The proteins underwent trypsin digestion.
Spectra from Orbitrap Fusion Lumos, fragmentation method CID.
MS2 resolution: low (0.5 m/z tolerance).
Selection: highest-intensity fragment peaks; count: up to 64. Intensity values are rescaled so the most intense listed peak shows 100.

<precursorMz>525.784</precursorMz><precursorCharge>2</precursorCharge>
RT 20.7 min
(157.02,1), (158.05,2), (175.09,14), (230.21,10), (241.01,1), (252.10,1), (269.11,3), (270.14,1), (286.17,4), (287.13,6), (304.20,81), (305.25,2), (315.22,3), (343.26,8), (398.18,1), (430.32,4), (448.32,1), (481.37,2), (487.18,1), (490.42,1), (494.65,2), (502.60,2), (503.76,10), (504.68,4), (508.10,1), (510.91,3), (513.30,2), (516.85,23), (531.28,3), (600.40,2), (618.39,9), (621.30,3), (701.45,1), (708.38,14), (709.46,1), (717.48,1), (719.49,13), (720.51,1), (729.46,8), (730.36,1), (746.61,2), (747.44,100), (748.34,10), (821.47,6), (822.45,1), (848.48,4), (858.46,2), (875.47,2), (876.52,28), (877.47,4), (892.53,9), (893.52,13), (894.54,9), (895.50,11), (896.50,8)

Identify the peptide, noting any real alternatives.
[TMT6plex]-LSTSEER
Estimated confidence: near certain
Alternative assignments: none close

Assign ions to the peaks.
{"y1": 175.09, "y2": 304.20, "y5": 621.30, "y6": 708.38, "b1": 343.26, "b2": 430.32, "b3": 531.28, "b4": 618.39, "b5": 747.44, "b6": 876.52, "y2-H2O": 286.17, "y2-NH3": 287.13, "b5-H2O": 729.46, "a1": 315.22, "a5": 719.49, "a6": 848.48, "parent-H2O++": 516.85, "y6 13C": 709.46, "b5-H2O 13C": 730.36, "b5 13C": 748.34, "b6 13C": 877.47}

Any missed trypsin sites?
Zero.

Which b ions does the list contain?
b1, b2, b3, b4, b5 and b6.

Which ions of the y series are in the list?
y1, y2, y5 and y6.